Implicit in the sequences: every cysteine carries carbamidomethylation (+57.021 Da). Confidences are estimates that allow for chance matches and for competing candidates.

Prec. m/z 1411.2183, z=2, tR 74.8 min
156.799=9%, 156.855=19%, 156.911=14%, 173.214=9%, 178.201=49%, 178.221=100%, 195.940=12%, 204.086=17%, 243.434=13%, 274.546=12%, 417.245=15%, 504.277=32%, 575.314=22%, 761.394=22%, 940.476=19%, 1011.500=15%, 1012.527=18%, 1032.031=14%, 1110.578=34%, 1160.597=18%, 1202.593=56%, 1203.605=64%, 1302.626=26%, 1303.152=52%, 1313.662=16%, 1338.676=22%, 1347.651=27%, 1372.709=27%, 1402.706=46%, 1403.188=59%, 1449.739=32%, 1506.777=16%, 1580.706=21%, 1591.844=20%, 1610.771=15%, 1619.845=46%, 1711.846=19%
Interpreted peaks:
417.25,y(4)
504.28,y(5)
575.31,y(6)
761.39,y(7)
940.48,b(8)
1011.50,b(9)
1110.58,b(10)
1202.59,y(11)
1203.61,y(11) M+1
1302.63,b(24)^2+
1372.71,y(13)
1402.71,parent-NH3^2+
1449.74,b(13)
1506.78,b(14)
1591.84,a(15)
1619.85,b(15)
1711.85,y(16)
Top candidate: GRQYQGHLAVTTHGLPCLAWASAQAK, probability 0.90
Modifications: only the fixed ones
Formula: C124H193N39O35S
Theoretical neutral mass: 2820.4242 Da
Mass error: -0.8 ppm
Matched intensity: 50%
Bonds covered: 11 of 25
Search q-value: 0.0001
Neutral mass: 2820.422 Da
Order taken from the database: G1-L8, T11-H13, P16-A19, A23-Q24, A25-K26

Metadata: Sample: Macaca mulatta. Conditions of this sample: material: depleted plasma; health: cortical injury of primary motor cortex; time: 14 days after injury (before second infusion). Proteolysis was carried out with trypsin. Measured on Orbitrap Fusion Lumos (HCD).